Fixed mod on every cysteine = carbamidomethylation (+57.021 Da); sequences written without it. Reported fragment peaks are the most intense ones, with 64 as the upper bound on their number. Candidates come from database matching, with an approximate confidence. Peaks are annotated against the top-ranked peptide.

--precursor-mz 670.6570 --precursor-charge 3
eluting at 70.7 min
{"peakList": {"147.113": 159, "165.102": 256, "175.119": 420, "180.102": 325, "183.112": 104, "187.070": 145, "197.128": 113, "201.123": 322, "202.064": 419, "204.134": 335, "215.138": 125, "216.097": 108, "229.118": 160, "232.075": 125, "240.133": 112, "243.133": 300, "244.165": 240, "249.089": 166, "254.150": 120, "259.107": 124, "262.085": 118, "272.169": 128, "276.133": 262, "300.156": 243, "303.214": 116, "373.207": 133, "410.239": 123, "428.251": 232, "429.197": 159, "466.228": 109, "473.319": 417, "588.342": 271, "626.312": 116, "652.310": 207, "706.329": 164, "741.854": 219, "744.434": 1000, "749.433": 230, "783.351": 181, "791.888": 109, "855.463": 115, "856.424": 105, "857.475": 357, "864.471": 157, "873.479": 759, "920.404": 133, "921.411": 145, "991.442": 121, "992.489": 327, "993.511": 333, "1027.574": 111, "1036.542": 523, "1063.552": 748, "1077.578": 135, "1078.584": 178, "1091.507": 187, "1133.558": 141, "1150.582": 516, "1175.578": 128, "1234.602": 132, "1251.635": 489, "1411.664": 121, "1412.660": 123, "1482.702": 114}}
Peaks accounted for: 175.119 -> y1, 187.070 -> b2, 201.123 -> int DI-CO, 215.138 -> int IE-CO, 216.097 -> int TN, 229.118 -> int DI, 232.075 -> int AC, 243.133 -> int IE, 262.085 -> int CT, 300.156 -> b3, 303.214 -> y2, 429.197 -> b4, 473.319 -> y4, 588.342 -> y5, 626.312 -> y11 2+, 706.329 -> y12 2+, 741.854 -> y13 2+, 744.434 -> y7, 855.463 -> y8-H2O, 873.479 -> y8, 1036.542 -> y9, 1133.558 -> y10-NH3, 1150.582 -> y10, 1234.602 -> y11-NH3, 1251.635 -> y11, 1411.664 -> y12, 1412.660 -> y12 isotope, 1482.702 -> y13
Peptide call: ADIEVACTNYEGVDAVKR (very strong, 99%)
Modifications: only the fixed ones | Molecular formula: C84H136N24O31S | Monoisotopic mass: 2008.9524 Da | Share of listed intensity explained: 51% | Organism: Mytilus edulis | Precursor neutral mass: 2008.949 Da
Likely interfering peptide: M(+15.99)TVAHMWFDGK, 2+, precursor 669.80. Ions: 147.113 -> y1, 204.134 -> y2, 249.089 -> b2, 466.228 -> y4, 652.310 -> y5, 783.351 -> y6, 920.404 -> y7, 991.442 -> y8

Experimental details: Species of origin: Mytilus edulis. Recorded for this sample: material: digestive gland mitochondria; extract: phosphoprotein enrichment; treatment: hypoxia-reoxygenation (10 min anoxia, 15 min reoxygenation). Peptides were produced with trypsin as the protease. Spectrometer: Q Exactive.